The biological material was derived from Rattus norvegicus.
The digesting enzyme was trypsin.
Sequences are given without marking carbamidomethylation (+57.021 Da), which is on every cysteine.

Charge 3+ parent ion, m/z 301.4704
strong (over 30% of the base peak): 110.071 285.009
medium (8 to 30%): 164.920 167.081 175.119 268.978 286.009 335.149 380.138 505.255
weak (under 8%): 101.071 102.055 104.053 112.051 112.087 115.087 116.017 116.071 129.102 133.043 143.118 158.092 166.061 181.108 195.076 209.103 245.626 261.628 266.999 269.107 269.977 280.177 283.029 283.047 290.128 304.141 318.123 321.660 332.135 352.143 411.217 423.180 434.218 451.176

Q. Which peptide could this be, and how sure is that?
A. EMHAVCR
P(correct): 99%

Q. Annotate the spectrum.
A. {"a1": 102.055, "M immonium": 104.053, "H immonium": 110.071, "R-NH3 immonium": 112.087, "C(cam) immonium": 133.043, "y1-NH3": 158.092, "y1": 175.119, "y2-NH3": 318.123, "y5 2+": 321.660, "y2": 335.149, "b3-H2O": 380.138, "y3": 434.218, "b4-H2O": 451.176, "y4": 505.255}